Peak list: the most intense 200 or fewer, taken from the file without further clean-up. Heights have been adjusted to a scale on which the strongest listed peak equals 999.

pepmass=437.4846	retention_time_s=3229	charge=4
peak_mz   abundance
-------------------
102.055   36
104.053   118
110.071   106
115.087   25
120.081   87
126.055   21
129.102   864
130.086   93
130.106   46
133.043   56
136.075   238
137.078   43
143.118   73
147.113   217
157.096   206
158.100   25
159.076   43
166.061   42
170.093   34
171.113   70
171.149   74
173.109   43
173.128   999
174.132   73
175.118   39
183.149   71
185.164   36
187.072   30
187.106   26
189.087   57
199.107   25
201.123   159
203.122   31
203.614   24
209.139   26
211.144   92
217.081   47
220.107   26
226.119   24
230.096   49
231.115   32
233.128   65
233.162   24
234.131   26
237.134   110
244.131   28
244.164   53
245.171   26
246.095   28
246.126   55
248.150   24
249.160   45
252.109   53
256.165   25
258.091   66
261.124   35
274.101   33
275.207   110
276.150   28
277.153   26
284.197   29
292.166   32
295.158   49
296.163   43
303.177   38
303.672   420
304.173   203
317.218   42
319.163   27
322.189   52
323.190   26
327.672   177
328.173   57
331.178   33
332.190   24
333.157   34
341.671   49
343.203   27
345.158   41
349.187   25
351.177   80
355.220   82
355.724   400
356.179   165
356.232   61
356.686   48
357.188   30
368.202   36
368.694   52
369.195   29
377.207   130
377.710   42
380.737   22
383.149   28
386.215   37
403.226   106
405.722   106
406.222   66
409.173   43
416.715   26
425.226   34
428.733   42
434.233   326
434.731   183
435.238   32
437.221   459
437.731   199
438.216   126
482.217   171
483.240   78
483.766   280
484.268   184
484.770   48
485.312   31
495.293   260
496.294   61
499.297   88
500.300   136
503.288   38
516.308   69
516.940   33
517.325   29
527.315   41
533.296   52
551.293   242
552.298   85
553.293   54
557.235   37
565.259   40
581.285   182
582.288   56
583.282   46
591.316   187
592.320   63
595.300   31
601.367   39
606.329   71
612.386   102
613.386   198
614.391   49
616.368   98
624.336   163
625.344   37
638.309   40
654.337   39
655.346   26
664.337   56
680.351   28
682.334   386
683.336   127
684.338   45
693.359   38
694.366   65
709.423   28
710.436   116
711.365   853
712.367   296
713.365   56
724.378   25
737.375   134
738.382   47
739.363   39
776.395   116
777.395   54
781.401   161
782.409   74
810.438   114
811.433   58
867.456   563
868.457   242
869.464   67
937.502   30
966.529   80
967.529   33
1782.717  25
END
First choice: SLVHNMVVGVSEGYKK
Conf.: 99%
Could also be: nothing close
Calculated mass: 1745.9134 Da; Intensity explained: 58%
Fragment annotation:
147.113,y1
275.207,y2
495.293,y4
248.150,y4++
624.336,y5
711.365,y6
810.438,y7
405.722,y7++
867.456,y8
434.233,y8++
966.529,y9
483.766,y9++
533.296,y10++
724.378,y13++
201.123,b2
551.293,b5
276.150,b5++
682.334,b6
341.671,b6++
781.401,b7
937.502,b9
129.102,y1-H2O
130.086,y1-NH3
606.329,y5-H2O
693.359,y6-H2O
425.226,y8-H2O++
333.157,b6-NH3++
553.293,b11-H2O++
173.128,a2
654.337,a6
157.096,int. VG
159.076,int. EG-CO
187.072,int. EG
187.106,int. VS
189.087,int. SE-CO
203.122,int. MV-CO
209.139,int. VH-CO
217.081,int. SE
226.119,int. GVS-H2O
231.115,int. MV
237.134,int. VH
244.131,int. GVS
252.109,int. HN
256.165,int. VVG
274.101,int. SEG
292.166,int. YK
345.158,int. NMV
349.187,int. GYK
351.177,int. VHN
383.149,int. HNM
482.217,int. VHNM
102.055,Imm-E
104.053,Imm-M
110.071,Imm-H
136.075,Imm-Y
130.106,y1-H2O 13C
137.078,Imm-Y 13C
158.100,int. VG 13C
174.132,a2 13C
406.222,y7++ 13C
434.731,y8++ 13C
484.268,y9++ 13C
484.770,y9++ 13C2
496.294,y4 13C
552.298,b5 13C
625.344,y5 13C
683.336,b6 13C
684.338,b6 13C2
712.367,y6 13C
713.365,y6 13C2
782.409,b7 13C
868.457,y8 13C
869.464,y8 13C2
967.529,y9 13C

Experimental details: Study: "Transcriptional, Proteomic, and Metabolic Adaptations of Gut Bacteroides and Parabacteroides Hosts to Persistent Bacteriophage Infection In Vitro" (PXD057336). For digestion, trypsin was used. The peptide ions were fragmented by HCD; the mass spectrometer was Orbitrap Exploris 480.